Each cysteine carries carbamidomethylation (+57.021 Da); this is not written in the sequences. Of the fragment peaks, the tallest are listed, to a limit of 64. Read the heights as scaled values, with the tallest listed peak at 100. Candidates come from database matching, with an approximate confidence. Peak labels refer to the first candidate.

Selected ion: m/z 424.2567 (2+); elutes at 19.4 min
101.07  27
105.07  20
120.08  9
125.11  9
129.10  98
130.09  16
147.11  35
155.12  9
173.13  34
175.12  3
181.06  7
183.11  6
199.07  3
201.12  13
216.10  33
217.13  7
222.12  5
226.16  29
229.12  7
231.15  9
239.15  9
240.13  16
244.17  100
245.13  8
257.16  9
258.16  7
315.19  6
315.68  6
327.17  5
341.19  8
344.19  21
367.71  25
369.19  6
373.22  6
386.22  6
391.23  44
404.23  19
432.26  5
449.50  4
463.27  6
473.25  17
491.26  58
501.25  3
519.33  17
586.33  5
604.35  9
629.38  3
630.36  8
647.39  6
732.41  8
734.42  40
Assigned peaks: 147.11: y1 +K, 244.17: y2 +P, 391.23: y3 +F, 519.33: y4 +K, 647.39: y5 +Q, 734.42: y6 +S, 367.71: y6^2, 201.12: b2 +LS, 604.35: b5 +QKF, 129.10: y1-H2O, 130.09: y1-NH3, 226.16: y2-H2O, 373.22: y3-H2O, 630.36: y5-NH3, 315.68: y5-NH3^2, 183.11: b2-H2O, 586.33: b5-H2O, 173.13: a2, 216.10: int(SQ), 217.13: int(FP-CO), 245.13: int(FP), 257.16: int(QK), 344.19: int(SQK), 404.23: int(QKF), 491.26: int(SQKF), 101.07: Imm-Q, 120.08: Imm-F
Rank 1: LSQKFPK
Estimated probability: 99%
Modified residues: none; Elemental formula: C40H66N10O10; Matched intensity: 79%; Order taken from the database: none

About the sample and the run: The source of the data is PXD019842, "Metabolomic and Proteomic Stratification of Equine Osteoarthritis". Sample: Equus caballus. The sample: material: synovial fluid; extract: native (no depletion). The peptides come from proteins digested with trypsin. These spectra were measured on Q Exactive.